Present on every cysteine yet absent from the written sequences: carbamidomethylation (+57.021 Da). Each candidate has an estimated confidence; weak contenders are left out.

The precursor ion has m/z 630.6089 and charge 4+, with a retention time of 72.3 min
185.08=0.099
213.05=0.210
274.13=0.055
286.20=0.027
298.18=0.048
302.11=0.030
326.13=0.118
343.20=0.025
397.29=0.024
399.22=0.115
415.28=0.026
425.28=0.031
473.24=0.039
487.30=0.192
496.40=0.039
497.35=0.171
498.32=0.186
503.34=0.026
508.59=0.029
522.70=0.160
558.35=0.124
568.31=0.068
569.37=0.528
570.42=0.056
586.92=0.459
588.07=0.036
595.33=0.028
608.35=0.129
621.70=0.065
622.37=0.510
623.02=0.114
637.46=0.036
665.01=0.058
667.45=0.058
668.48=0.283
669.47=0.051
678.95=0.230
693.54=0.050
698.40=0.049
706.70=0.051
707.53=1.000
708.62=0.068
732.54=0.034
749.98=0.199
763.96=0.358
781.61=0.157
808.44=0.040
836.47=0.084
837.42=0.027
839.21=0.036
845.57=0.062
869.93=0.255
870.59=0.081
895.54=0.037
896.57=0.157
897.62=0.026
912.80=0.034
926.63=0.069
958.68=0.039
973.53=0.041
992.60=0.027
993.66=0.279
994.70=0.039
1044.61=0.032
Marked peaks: b_14++ 707.53, y_5+ 569.37, b_12++ 622.37, b_11++ 586.92, b_15++ 763.96, y_6+ 668.48, y_9+ 993.66, b_17++ 869.93, b_13++ 678.95, b_8++ 487.30, y_4+ 498.32, y_9++ 497.35, b_9++ 522.70, y_7+ 781.61, y_8+ 896.57, b_10++ 558.35, y_3+ 399.22, y_1+ 185.08, b_7+ 836.47, b_18++ 926.63, y_5+ 13C 570.42, y_6+ 13C 669.47, b_8+ 973.53, a_7+ 808.44, y_9+ 13C 994.70, b_5+ 637.46, b_9+ 1044.61, y_2+ 286.20, b_7+ 13C 837.42
Likeliest peptide: R[Label:13C(6)15N(4)]DELLAQHAAGALGLPDLVAVLTR[Label:13C(6)15N(4)] - 0.99
Precursor error: -2.8 ppm; Explained intensity: 74%; Bond coverage: 18 of 23; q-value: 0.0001; Source protein: Epiplakin (EPPK1, P58107)

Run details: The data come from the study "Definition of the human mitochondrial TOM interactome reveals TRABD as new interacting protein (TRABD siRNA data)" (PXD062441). The sample was prepared from Homo sapiens. Experimental condition: strain: HEK293 Flp-In T-REx; material: whole cell lysate; medium: SILAC DMEM high glucose with 10% dialyzed FBS; time: 72 h after siRNA transfection; silac mix: TRABD siRNA versus non-targeting siRNA. Proteins were cut into peptides with trypsin. Fragmentation by HCD; spectra measured on Orbitrap Ascend. Fragment tolerance: 0.5 m/z.